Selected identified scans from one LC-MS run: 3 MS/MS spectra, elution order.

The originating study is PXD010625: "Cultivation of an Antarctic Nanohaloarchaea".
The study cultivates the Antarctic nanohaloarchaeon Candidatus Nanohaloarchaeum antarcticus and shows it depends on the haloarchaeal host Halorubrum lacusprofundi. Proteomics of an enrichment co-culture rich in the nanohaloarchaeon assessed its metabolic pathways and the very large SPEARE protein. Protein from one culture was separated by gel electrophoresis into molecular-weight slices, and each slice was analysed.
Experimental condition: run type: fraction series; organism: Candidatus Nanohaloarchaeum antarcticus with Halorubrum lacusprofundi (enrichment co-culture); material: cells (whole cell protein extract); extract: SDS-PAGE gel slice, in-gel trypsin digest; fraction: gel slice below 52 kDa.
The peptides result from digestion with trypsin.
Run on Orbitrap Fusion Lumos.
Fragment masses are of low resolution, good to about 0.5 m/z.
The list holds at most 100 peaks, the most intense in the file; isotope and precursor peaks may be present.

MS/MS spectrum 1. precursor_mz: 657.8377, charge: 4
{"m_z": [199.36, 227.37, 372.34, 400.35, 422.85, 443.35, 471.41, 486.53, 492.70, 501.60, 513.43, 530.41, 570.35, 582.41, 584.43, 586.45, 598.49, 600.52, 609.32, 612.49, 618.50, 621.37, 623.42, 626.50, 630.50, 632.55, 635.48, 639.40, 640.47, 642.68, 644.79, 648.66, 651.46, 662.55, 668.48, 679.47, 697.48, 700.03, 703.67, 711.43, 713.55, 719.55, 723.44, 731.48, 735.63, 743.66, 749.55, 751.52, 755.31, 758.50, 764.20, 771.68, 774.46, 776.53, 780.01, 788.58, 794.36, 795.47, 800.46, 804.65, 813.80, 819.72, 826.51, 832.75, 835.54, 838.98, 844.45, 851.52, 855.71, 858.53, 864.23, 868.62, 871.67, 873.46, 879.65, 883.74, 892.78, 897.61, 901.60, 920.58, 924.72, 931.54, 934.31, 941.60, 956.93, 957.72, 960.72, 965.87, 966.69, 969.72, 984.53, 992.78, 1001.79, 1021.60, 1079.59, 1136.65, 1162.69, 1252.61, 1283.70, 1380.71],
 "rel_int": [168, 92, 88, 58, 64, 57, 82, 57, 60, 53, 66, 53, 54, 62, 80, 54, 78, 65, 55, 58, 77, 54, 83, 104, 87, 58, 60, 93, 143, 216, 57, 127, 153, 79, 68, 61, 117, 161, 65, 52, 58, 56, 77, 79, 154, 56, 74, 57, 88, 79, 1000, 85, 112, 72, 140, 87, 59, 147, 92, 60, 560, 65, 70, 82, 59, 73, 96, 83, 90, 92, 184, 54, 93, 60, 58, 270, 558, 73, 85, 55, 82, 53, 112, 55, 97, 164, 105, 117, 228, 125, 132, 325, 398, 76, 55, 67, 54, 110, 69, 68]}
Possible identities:
#1 LLGGDGLAM(ox)GTVGADFGGYREWLKK via the M+1 peak (confidence 99%)
Chemical formula: C118H183N31O35S | Theoretical neutral mass: 2626.3214 Da | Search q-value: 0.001 | Residues the ladder does not order: G3-G6, A14-D15, G18-K25
Assignments:
y13 2+ 764.20
y14 2+ 813.80
y16 2+ 892.78
y18 2+ 1001.79
y18-H2O 2+ 992.78
y15 2+ 864.23
y11 2+ or y19-H2O 3+ 700.03
y12 2+ 735.63
b11-H2O 984.53
y17 2+ 965.87
b8 697.48
b7 626.50
b9 844.45
b2 227.37
b10 901.60
y10 1283.70
y11-H2O 1380.71
y9 1136.65
b6 513.43
b8-H2O 679.47
y8 1079.59

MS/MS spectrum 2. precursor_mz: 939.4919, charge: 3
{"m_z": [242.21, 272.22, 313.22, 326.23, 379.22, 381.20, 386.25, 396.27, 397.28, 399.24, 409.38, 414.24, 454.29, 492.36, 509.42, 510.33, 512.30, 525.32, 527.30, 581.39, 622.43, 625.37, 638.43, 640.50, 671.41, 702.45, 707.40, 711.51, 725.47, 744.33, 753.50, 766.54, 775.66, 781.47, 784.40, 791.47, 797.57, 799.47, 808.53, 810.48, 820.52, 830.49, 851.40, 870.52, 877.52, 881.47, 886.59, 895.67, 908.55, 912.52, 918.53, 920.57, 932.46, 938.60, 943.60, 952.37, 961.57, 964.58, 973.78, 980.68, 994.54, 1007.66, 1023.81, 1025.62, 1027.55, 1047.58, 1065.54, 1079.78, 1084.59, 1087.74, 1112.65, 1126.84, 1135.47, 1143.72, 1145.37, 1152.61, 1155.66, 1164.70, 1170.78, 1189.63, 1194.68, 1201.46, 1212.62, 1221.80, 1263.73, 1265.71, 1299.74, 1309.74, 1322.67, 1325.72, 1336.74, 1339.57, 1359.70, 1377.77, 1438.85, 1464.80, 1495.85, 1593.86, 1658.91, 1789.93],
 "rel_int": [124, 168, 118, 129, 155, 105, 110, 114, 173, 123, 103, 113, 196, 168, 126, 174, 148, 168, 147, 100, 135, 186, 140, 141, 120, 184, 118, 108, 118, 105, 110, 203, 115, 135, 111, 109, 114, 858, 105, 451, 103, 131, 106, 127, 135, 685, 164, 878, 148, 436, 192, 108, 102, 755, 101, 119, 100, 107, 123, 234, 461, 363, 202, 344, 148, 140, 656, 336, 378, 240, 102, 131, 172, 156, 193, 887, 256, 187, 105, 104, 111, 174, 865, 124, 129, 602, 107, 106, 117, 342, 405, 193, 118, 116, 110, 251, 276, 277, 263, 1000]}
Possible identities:
#1 SAGGGSIINLSSIYGLIGAGDLPPYHASK via the M+1 peak (confidence 99%)
Chemical formula: C126H199N33O40 | Theoretical neutral mass: 2814.4552 Da | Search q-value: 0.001 | Residues the ladder does not order: S1-I7, I8-L10, S11-I13, P24-K29
Assignments:
y12 1212.62
y7 799.47
y8 912.52
y10 1084.59
y13 1325.72
y15 1495.85
y16 1658.91
y11 1155.66
b8-H2O 625.37
y6 702.45
y22 2+ 1143.72
b7-H2O 512.30
y9 1027.55
y7-H2O 781.47
b10 870.52
y19 2+ 973.78
b6-H2O 399.24
b15-H2O 1359.70
b15 1377.77
y12-H2O 1194.68
y14 1438.85
b21-H2O 2+ 943.60

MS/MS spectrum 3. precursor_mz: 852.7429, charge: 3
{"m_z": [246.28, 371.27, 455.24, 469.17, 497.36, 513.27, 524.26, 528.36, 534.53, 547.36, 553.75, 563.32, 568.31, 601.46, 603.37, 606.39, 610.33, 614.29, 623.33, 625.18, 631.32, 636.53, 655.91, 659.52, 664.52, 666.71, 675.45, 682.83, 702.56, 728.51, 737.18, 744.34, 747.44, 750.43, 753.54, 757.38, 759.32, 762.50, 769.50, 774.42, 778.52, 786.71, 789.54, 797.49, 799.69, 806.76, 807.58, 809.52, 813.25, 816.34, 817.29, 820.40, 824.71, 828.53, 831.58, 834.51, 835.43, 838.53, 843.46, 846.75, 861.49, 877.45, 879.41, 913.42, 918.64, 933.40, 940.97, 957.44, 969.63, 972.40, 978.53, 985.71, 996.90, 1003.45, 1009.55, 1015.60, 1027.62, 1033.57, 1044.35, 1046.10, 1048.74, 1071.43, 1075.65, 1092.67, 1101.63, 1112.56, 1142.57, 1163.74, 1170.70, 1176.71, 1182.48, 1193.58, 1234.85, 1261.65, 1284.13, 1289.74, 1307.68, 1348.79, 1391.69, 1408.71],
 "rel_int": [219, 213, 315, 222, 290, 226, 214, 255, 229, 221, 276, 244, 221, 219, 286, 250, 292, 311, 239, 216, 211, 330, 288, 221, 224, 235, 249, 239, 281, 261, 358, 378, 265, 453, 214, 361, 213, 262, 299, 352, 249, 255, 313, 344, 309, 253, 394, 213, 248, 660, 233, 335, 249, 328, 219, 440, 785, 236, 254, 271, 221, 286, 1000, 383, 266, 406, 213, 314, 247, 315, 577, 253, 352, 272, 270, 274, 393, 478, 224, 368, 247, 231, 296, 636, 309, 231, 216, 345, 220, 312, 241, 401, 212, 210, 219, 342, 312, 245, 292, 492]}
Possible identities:
#1 TGMC(cam)LIAGEITTNTNVEFEEVAR via the M+1 peak (confidence 99%)
Chemical formula: C107H175N29O39S2 | Theoretical neutral mass: 2554.2043 Da | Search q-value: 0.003 | Residues the ladder does not order: T1-L5, I6-A7, G8-E9, I10-T11, E19-V21, A22-R23
Assignments:
y7 879.41
y9 1092.67
y8 978.53
y12 1408.71
y6 750.43
b9 933.40
y10 1193.58
y18 2+ 996.90
b15 2+ 789.54
y11 1307.68
y12-NH3 1391.69
y5 603.37
p-H2O 3+ 846.75
b7 747.44
b5 563.32
y2 246.28